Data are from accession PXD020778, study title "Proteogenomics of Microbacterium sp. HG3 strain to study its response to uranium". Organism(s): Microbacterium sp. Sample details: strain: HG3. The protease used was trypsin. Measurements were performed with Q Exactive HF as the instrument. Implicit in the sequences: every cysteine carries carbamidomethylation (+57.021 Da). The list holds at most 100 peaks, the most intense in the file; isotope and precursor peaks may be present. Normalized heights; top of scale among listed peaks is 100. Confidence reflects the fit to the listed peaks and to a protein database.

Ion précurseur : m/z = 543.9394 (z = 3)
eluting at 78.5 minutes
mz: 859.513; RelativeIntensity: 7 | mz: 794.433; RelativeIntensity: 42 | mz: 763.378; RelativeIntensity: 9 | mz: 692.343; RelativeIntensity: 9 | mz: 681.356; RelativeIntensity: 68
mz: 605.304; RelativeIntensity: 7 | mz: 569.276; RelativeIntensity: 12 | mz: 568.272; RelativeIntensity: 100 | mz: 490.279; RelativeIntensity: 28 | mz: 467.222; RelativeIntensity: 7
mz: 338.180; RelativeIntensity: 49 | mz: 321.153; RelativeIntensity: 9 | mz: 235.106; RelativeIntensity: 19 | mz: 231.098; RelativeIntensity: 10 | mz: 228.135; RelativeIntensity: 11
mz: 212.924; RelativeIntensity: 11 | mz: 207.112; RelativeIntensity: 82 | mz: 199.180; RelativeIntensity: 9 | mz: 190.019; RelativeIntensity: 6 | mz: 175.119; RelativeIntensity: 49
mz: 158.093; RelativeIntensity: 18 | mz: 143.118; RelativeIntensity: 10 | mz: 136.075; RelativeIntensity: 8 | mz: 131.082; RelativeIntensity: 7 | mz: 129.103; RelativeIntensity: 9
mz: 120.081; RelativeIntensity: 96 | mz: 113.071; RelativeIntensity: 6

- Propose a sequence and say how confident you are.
  SFENSTAVLLTEYR (confidence 0.90)

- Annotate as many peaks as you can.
  568.272 (y4), 120.081 (imm F), 207.112 (a2), 681.356 (y5), 338.180 (y2), 175.119 (y1), 794.433 (y6), 235.106 (b2), 158.093 (y1-NH3), 569.276 (y4 13C), 231.098 (int(TE)), 763.378 (y13-NH3(2+)), 321.153 (y2-NH3), 136.075 (imm Y), 467.222 (y3)

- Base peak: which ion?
  The peak at m/z 568.272 is the ion y4, which here means the last 4 residues (TEYR), charge 1+.

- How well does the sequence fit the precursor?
  The m/z should be 543.9421 in theory, so the error is -5.0 ppm.